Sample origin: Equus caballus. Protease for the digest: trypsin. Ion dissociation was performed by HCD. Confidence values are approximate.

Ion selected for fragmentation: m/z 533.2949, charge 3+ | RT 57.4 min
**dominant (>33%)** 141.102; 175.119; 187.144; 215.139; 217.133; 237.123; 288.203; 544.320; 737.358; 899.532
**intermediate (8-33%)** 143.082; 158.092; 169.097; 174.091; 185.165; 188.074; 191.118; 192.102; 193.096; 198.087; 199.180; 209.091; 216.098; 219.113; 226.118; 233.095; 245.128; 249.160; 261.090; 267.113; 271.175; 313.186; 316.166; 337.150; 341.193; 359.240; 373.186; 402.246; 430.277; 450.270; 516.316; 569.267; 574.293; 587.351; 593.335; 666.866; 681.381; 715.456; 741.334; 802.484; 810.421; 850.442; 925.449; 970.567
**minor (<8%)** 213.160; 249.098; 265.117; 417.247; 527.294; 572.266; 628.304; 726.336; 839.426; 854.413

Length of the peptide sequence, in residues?
The peptide has 16 residues.

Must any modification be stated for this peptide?
No modifications to list.

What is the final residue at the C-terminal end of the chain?
It is arginine (R).

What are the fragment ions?
- 175.12: y1
- 288.20: y2
- 417.25: y3
- 516.32: y4
- 587.35: y5
- 715.46: y6
- 802.48: y7
- 899.53: y8
- 450.27: y8++
- 970.57: y9
- 593.34: y12++
- 666.87: y13++
- 169.10: b2
- 628.30: b7
- 158.09: y1-NH3
- 271.18: y2-NH3
- 141.10: a2
- 527.29: p-H2O+++
- 198.09: internal AGS-H2O
- 216.10: internal AGS
- 313.19: internal PSK
- 316.17: internal PFA
- 373.19: internal PFAG

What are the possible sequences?
APPFAGSAPSKAVELR
Match confidence: 99%

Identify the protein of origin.
Alpha-1-B glycoprotein (A1BG, F6VJR6), residues 390 to 405.